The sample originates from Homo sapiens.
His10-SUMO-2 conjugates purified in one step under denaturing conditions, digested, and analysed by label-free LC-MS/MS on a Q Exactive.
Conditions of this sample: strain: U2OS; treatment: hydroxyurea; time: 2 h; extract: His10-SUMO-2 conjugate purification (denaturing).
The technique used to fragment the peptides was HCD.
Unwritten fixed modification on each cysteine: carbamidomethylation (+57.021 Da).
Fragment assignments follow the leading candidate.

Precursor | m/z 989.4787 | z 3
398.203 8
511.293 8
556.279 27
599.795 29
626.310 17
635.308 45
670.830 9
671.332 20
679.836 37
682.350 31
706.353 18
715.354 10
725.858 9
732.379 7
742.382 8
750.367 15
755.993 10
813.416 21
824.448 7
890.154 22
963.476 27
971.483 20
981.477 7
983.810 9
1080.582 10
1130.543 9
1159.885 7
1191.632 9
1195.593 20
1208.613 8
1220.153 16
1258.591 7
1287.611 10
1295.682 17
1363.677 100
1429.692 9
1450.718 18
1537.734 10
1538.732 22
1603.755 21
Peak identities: y14 = 1363.677, b15-H2O++ = 635.308, b16++ = 679.836, y14++ = 682.350, b14-H2O++ = 599.795, b13-H2O++ = 556.279, b9 = 813.416, b19 = 1603.755, y12 = 1195.593, b16-NH3++ = 671.332, b11 = 971.483, y15 = 1450.718, b17-H2O++ = 706.353, b18-NH3++ = 750.367, b17++ = 715.354, b15 = 1287.611, y16 = 1537.734, y15++ = 725.858, p-NH3+++ = 983.810, b17 = 1429.692, b16-H2O++ = 670.830, b8 = 742.382, y3 = 398.203, y4 = 511.293, y7 = 824.448
Best candidate: RSTAPSAAASASASAAASSPAGGGAEALELLEH
Certainty: high
Lower-ranked matches: -
Formula: C122H200N38O48
Calculated monoisotopic mass: 2965.4377 Da
Mass error: -7.9 ppm
Order not fixed by the main ion series: R1-A8, S10-A11, S12-A15, P20-A21, G22-E26, A27-E29, L31-H33